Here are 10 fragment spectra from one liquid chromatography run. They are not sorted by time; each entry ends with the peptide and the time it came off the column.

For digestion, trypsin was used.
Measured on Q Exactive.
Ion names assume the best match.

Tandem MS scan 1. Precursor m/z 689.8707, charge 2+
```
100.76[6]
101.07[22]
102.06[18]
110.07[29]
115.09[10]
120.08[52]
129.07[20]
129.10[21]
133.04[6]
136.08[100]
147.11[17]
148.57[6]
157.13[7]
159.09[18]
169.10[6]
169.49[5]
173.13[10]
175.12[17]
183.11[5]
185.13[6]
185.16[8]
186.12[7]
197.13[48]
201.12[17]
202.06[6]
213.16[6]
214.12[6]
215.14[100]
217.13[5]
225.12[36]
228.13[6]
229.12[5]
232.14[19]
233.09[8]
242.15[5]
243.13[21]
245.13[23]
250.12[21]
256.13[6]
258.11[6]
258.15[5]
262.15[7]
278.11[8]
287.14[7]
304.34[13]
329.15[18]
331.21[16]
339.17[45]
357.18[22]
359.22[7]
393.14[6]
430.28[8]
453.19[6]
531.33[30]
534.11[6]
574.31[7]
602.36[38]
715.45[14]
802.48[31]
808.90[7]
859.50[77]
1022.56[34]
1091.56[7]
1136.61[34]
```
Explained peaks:
y1 +R: 175.12
y2 +G: 232.14
y3 +V: 331.21
y4 +V: 430.28
y5 +T: 531.33
y6 +A: 602.36
y7 +L: 715.45
y8 +S: 802.48
y9 +G: 859.50
y10 +Y: 1022.56
y11 +N: 1136.61
b2 +EI: 243.13
b3 +N: 357.18
b2-18: 225.12
b3-18: 339.17
a1: 102.06
a2: 215.14
int LA-28: 157.13
int SL-28: 173.13
int SL-18: 183.11
int LA: 185.13
int SL: 201.12
int IN: 228.13
int NY-28: 250.12
int GSL: 258.15
int NY: 278.11
imm(Y): 136.08
Best candidate: EINYGSLATVVGR [99%]
Elution time: 72.2 minutes

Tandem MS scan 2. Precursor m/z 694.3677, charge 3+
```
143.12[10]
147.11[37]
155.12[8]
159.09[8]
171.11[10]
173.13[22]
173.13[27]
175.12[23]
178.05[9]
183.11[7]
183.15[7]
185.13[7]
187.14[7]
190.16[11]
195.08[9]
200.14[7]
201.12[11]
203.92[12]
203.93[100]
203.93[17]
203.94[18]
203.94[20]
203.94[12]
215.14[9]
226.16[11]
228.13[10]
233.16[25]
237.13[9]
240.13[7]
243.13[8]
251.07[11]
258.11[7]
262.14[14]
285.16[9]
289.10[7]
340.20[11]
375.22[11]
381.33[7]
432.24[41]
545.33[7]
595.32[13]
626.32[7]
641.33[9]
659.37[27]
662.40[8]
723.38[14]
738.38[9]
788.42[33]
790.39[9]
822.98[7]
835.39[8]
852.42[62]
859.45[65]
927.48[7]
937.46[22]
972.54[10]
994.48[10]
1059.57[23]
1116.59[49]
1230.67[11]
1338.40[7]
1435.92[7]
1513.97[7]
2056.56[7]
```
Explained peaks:
y1 +K: 147.11
y2 +D: 262.14
y3 +L: 375.22
y4 +G: 432.24
y5 +L: 545.33
y6 +N: 659.37
y7 +E: 788.42
y8 +A: 859.45
y9 +L: 972.54
y10 +S: 1059.57
y11 +G: 1116.59
b3 +NPK: 340.20
b6 +PSA: 595.32
b7 +Q: 723.38
b8 +E: 852.42
b2-17: 195.08
b8-17: 835.39
int IG-28: 143.12
int IG: 171.11
int SL-28: 173.13
int SL-18: 183.11
int LA: 185.13
int NL-28: 200.14
int SL: 201.12
int EI-28: 215.14
int PK: 226.16
int NL: 228.13
int EI: 243.13
int QE: 258.11
int NLG: 285.16
int PSAQEI: 626.32
Best candidate: NPKPSAQEIGSLAENLGLDK [99%]
Elution time: 77.3 minutes

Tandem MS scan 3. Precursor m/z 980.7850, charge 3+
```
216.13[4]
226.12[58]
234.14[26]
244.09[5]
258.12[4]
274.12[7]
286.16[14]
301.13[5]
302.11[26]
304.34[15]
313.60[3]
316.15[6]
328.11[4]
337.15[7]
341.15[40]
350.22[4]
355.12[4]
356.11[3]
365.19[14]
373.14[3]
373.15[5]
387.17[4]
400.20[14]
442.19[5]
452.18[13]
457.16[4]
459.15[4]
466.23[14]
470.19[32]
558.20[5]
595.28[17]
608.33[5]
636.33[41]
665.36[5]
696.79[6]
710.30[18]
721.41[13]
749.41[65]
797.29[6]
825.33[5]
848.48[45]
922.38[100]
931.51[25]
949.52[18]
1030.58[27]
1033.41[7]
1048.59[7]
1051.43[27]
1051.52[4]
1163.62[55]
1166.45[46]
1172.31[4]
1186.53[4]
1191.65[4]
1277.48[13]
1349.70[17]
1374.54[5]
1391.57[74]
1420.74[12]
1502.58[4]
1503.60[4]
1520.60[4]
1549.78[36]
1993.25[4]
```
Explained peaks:
y2 +SK: 234.14
y3 +M: 365.19
y4 +T: 466.23
y5 +E: 595.28
y6 +D: 710.30
y7 +D: 825.33
y8 +P: 922.38
y9 +E: 1051.43
y10 +D: 1166.45
y12 +PQ: 1391.57
y13 +E: 1520.60
b2 +VW: 286.16
b3 +N: 400.20
b5 +VH: 636.33
b6 +I: 749.41
b7 +V: 848.48
b8 +T: 949.52
b9 +V: 1048.59
b10 +D: 1163.62
b11 +W: 1349.70
b12 +A: 1420.74
b13 +E: 1549.78
y2-18: 216.13
y9-18: 1033.41
y11-17: 1277.48
y12-17: 1374.54
b8-18: 931.51
b9-18: 1030.58
a5: 608.33
a6: 721.41
int PQ: 226.12
int QD: 244.09
int WA: 258.12
int DW-28: 274.12
int WN: 301.13
int DW: 302.11
int TVD: 316.15
int PDD: 328.11
int PQD: 341.15
int VHI: 350.22
int QDE-18: 355.12
int QDE: 373.14
int DWA: 373.15
int WAE: 387.17
int DEPD: 457.16
int EPQD: 470.19
int PDDET: 558.20
Best candidate: VWNVHIVTVDWAEPQDEPDDETMSK [99%]
Elution time: 84.0 minutes

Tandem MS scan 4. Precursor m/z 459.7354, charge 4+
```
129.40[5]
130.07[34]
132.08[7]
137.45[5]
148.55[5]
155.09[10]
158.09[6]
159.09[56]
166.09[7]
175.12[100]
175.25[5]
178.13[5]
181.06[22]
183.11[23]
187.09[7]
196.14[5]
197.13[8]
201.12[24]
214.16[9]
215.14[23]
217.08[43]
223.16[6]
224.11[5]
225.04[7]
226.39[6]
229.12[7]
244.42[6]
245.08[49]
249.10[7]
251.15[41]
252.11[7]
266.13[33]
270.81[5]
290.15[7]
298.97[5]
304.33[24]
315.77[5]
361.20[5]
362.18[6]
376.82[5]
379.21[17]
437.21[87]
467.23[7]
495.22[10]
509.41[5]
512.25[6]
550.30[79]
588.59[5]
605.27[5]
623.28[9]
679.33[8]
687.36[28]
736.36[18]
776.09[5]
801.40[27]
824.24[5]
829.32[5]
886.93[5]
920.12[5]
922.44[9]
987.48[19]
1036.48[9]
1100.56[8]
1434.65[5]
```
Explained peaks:
y1 +R: 175.12
y2 +D: 290.15
y3 +F: 437.21
y4 +L: 550.30
y5 +H: 687.36
y6 +N: 801.40
y7 +W: 987.48
y8 +L: 1100.56
b2 +LD: 229.12
b6: 736.36
y1-17: 158.09
a2: 201.12
int DE-28: 217.08
int LH-28: 223.16
int NH-28: 224.11
int DE: 245.08
int LH: 251.15
int NH: 252.11
int HQ: 266.13
int LHQ: 379.21
int DELH: 495.22
imm(W): 159.09
Best candidate: LDELHQLWNHLFDR [99%]
Elution time: 97.9 minutes

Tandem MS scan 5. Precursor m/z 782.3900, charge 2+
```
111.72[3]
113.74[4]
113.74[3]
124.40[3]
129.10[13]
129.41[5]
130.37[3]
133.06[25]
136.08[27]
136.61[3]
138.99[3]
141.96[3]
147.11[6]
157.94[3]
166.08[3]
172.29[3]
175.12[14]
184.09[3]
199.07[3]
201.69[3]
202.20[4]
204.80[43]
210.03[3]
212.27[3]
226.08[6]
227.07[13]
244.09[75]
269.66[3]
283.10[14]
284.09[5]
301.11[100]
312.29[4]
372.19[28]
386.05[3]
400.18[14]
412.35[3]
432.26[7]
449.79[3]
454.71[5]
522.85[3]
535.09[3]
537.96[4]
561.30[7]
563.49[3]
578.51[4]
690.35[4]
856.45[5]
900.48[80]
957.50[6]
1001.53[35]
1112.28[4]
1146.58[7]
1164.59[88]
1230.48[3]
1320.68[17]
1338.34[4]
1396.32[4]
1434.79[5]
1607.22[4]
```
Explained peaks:
y1 +R: 175.12
y4 +GSL: 432.26
y5 +E: 561.30
y6 +E: 690.35
y8 +PL: 900.48
y9 +T: 1001.53
y10 +Y: 1164.59
y12 +GV: 1320.68
b2 +DQ: 244.09
b3 +G: 301.11
b4 +V: 400.18
y10-18: 1146.58
b2-18: 226.08
b2-17: 227.07
b3-18: 283.10
b3-17: 284.09
a4: 372.19
imm(Y): 136.08
Best candidate: DQGVYTPLEEGSLR [99%]
Elution time: 64.4 minutes

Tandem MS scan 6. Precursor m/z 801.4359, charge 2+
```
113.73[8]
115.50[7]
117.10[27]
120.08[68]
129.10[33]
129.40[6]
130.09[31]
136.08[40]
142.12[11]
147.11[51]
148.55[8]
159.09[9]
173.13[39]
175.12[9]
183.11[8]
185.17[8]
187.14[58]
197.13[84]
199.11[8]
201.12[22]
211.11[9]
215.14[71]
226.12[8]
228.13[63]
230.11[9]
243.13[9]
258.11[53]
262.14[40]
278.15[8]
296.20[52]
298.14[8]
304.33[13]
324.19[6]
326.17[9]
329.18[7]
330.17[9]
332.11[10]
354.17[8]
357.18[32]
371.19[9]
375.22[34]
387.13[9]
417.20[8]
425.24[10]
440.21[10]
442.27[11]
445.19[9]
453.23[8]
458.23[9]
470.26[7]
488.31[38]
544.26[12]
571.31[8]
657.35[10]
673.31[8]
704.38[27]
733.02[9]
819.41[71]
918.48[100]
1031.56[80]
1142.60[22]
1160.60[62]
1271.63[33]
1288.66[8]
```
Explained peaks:
y1 +K: 147.11
y2 +D: 262.14
y3 +L: 375.22
y4 +L: 488.31
y6 +TD: 704.38
y7 +D: 819.41
y8 +V: 918.48
y9 +I: 1031.56
y10 +E: 1160.60
y11 +Q: 1288.66
b2 +LT: 215.14
b4 +VQ: 442.27
b5 +E: 571.31
y1-18: 129.10
y1-17: 130.09
y10-18: 1142.60
y11-17: 1271.63
b2-18: 197.13
b3-18: 296.20
b4-17: 425.24
a2: 187.14
int TV-28: 173.13
int TV-18: 183.11
int TV: 201.12
int VQ: 228.13
int QE-28: 230.11
int EI: 243.13
int QE: 258.11
int TVQ: 329.18
int TDL: 330.17
int DTD: 332.11
int VQE: 357.18
int QEI: 371.19
int DTDL: 445.19
int TVQE: 458.23
int VQEI: 470.26
Best candidate: LTVQEIVDTDLLDK [99%]
Elution time: 93.9 minutes

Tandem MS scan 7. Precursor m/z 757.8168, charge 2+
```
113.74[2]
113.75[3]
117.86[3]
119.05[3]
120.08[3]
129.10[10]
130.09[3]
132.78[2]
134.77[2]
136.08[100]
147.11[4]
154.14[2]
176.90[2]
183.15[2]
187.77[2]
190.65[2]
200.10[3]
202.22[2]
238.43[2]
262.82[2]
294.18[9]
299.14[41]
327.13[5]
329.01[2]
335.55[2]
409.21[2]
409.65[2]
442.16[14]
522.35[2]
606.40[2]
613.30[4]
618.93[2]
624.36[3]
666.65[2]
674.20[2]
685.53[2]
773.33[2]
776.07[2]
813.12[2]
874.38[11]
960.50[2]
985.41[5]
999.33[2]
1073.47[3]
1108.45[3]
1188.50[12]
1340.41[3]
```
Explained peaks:
y1 +K: 147.11
y2 +F: 294.18
y3 +D: 409.21
y5 +GF: 613.30
y6 +C[Carbamidomethyl]: 773.33
y7 +T: 874.38
y9 +AQ: 1073.47
y10 +D: 1188.50
b2 +YY: 327.13
b3 +D: 442.16
y1-18: 129.10
y1-17: 130.09
y8-17: 985.41
a2: 299.14
int AQ: 200.10
imm(F): 120.08
imm(Y): 136.08
Best candidate: YYDAQTC[Carbamidomethyl]GFDFK [99%]
Elution time: 63.8 minutes

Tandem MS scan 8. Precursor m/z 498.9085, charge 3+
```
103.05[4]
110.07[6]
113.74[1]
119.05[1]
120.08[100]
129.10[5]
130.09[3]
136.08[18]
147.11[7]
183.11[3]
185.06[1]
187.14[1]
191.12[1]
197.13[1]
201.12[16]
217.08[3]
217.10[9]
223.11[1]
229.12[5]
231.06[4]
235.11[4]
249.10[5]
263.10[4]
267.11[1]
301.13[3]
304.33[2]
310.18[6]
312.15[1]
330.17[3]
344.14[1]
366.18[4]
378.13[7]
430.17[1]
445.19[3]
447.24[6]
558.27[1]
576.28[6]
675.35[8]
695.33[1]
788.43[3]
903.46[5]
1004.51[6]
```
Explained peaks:
y1 +K: 147.11
y2 +Y: 310.18
y3 +H: 447.24
y4 +E: 576.28
y5 +V: 675.35
y6 +L: 788.43
y7 +D: 903.46
y8 +T: 1004.51
b2 +FD: 263.10
b3 +D: 378.13
y1-18: 129.10
y1-17: 130.09
y4-18: 558.27
a2: 235.11
int DL-28: 201.12
int TD: 217.08
int DL: 229.12
int DD: 231.06
int EH-18: 249.10
int EH: 267.11
int HY: 301.13
int DLT-18: 312.15
int DLT: 330.17
int DDL: 344.14
int VEH: 366.18
int EHY: 430.17
int DDLT: 445.19
imm(H): 110.07
imm(F): 120.08
imm(Y): 136.08
Best candidate: FDDLTDLVEHYK [99%]
Elution time: 78.9 minutes

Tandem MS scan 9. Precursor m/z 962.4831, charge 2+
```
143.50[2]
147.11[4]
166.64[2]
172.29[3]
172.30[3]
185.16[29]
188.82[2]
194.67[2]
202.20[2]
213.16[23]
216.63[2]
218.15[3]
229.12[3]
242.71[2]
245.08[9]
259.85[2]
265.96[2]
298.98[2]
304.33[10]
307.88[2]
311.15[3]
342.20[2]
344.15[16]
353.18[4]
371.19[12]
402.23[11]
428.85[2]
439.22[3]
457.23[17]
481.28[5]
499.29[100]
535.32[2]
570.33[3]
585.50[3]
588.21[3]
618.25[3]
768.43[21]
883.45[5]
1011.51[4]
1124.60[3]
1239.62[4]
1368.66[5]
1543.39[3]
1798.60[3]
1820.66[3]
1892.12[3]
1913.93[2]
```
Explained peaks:
y1 +K: 147.11
y2 +A: 218.15
y4 +PS: 402.23
y5 +P: 499.29
y6 +A: 570.33
y8 +PT: 768.43
y9 +D: 883.45
y10 +Q: 1011.51
y11 +L: 1124.60
y12 +D: 1239.62
y13 +E: 1368.66
b2 +LV: 213.16
b3 +E: 342.20
b4 +D: 457.23
y5-18: 481.28
b4-18: 439.22
a2: 185.16
int VE: 229.12
int ED: 245.08
int VED: 344.15
int APPS: 353.18
Best candidate: LVEDVEDLQDPTAPPSAK [99%]
Elution time: 59.5 minutes

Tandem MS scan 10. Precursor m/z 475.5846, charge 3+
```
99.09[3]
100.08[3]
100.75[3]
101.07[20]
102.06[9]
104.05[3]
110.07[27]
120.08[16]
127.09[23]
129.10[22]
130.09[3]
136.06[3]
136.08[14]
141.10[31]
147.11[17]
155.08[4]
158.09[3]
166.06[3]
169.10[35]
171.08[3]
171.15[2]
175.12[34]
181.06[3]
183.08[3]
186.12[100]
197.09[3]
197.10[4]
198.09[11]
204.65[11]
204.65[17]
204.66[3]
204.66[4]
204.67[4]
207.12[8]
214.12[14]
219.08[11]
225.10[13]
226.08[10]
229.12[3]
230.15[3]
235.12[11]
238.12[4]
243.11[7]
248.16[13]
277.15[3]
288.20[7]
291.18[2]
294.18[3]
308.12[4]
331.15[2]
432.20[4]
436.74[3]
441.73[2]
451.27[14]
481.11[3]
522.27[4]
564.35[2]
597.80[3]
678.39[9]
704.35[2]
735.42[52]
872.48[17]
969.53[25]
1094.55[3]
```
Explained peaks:
y1 +R: 175.12
y2 +I: 288.20
y3 +Y: 451.27
y4 +I: 564.35
y5 +N: 678.39
y6 +G: 735.42
y7 +H: 872.48
y7^2: 436.74
y8 +P: 969.53
b2 +NV: 214.12
y1-17: 158.09
y10-17^2: 597.80
b2-17: 197.09
a2: 186.12
int PH-28: 207.12
int PH: 235.12
int QN: 243.11
int IY: 277.15
imm(Q): 101.07
imm(H): 110.07
imm(Y): 136.08
Best candidate: NVQNPHGNIYIR [99%]
Elution time: 39.3 minutes